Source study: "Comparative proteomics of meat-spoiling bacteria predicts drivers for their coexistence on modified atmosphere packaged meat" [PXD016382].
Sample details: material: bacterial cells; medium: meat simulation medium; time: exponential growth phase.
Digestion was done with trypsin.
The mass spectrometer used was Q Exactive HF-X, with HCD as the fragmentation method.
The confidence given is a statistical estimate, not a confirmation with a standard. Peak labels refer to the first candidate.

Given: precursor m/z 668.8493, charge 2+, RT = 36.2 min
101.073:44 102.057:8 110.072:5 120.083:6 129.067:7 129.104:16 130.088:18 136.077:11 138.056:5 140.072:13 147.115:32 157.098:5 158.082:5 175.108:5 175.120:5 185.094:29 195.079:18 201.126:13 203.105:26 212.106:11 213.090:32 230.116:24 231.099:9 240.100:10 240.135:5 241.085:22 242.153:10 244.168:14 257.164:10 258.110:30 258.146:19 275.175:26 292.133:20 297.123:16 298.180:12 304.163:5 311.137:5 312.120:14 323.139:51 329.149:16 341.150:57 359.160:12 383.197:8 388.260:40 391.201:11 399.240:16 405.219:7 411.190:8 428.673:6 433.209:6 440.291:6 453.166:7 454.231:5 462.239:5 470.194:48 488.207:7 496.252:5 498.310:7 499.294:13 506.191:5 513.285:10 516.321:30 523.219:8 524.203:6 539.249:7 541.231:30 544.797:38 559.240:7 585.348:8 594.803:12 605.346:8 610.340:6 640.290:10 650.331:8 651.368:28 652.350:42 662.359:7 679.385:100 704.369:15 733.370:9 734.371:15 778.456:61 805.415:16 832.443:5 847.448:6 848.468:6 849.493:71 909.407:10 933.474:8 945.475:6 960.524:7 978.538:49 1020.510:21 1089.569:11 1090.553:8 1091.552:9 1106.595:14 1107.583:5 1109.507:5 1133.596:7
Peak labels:
147.115: y_1
275.175: y_2
388.260: y_3
516.321: y_4
679.385: y_5
778.456: y_6
849.493: y_7
978.538: y_8
1106.595: y_9
231.099: b_2
359.160: b_3
488.207: b_4
559.240: b_5
129.104: y_1-H2O
130.088: y_1-NH3
257.164: y_2-H2O
258.146: y_2-NH3
498.310: y_4-H2O
499.294: y_4-NH3
662.359: y_5-NH3
960.524: y_8-H2O
1089.569: y_9-NH3
544.797: y_9-H2O²⁺
213.090: b_2-H2O
341.150: b_3-H2O
470.194: b_4-H2O
541.231: b_5-H2O
102.057: a_1
203.105: a_2
212.106: internal-TQ-H2O
230.116: internal-TQ
240.100: internal-QE-H2O
242.153: internal-QL
258.110: internal-QE
292.133: internal-YQ
311.137: internal-QEA-H2O
329.149: internal-QEA
391.201: internal-VYQ
405.219: internal-YQL
462.239: internal-AVYQ
101.073: Q immonium
136.077: Y immonium
Proposed peptide: ETQEAVYQLQK
Reliability: 99%
Modified residues: none
Calculated monoisotopic mass: 1335.6670 Da
Explained intensity: 62%
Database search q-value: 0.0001
Neutral mass: 1335.684 Da